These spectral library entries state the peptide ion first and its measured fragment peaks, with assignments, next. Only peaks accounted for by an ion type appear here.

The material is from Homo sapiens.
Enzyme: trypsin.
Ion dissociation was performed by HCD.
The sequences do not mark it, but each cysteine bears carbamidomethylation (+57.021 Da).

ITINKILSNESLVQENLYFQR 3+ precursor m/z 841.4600
• 101.072 : 121 = Q immonium
• 102.056 : 73 = E immonium
• 120.081 : 999 = F immonium
• 136.076 : 294 = Y immonium
• 158.093 : 92 = y1-NH3
• 175.119 : 435 = y1
• 187.144 : 218 = a2
• 197.128 : 110 = b2-H2O
• 215.138 : 176 = b2
• 286.149 : 48 = y2-NH3
• 303.179 : 88 = y2
• 310.212 : 68 = b3-H2O
• 356.228 : 44 = int INK
• 357.177 : 52 = int VQE
• 433.217 : 44 = y3-NH3
• 450.247 : 189 = y3
• 540.271 : 73 = y8-H2O++
• 598.333 : 66 = b11-H2O++
• 613.310 : 284 = y4
• 665.435 : 47 = b6-H2O
• 683.447 : 118 = b6
• 726.393 : 109 = y5
• 796.536 : 78 = b7
• 823.405 : 49 = y6-NH3
• 951.469 : 68 = y7-H2O
• 952.454 : 44 = y7-NH3
• 969.478 : 262 = y7
• 1079.528 : 72 = y8-H2O
• 1080.510 : 131 = y8-NH3
• 1097.539 : 314 = y8
• 1196.616 : 213 = y9
• 1309.689 : 49 = y10
P(correct): 99%